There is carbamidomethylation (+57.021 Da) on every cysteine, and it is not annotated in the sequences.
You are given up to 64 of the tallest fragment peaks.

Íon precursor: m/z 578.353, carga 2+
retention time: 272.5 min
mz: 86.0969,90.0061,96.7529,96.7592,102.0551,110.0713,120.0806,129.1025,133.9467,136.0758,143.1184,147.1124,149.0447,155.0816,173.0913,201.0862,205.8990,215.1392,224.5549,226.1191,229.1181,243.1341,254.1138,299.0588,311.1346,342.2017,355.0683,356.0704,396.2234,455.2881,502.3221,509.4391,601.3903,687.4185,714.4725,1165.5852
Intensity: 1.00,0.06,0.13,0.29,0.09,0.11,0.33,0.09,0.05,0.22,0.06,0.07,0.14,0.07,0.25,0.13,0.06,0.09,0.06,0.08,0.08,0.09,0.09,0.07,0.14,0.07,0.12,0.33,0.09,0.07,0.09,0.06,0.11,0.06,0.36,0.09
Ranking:
1. EAAGIIVELIK	0.99
Formula: C53H94N12O16 | Bond coverage: 5 of 10 | Protein match: RuvB-like helicase (TRIADDRAFT_50758, B3S640) | Neutral mass: 1154.691 Da | Stretches of unproven order: E1-A2, A3-I5, E8-I10
Matched peaks:
86.0969	L/I immonium
714.4725	y6
173.0913	a2
311.1346	b4-H2O
201.0862	b2
601.3903	y5
254.1138	b3-H2O
502.3221	y4
243.1341	int EL
215.1392	int EL-CO
102.0551	a1
129.1025	y1-H2O
229.1181	int VE
147.1124	y1
342.2017	int IVE
455.2881	int IIVE

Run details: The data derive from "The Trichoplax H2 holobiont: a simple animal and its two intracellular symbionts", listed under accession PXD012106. The sample originates from Trichoplax sp. H2. Conditions of this sample: material: whole animals. Protease: trypsin. Recorded with HCD fragmentation (instrument: Q Exactive).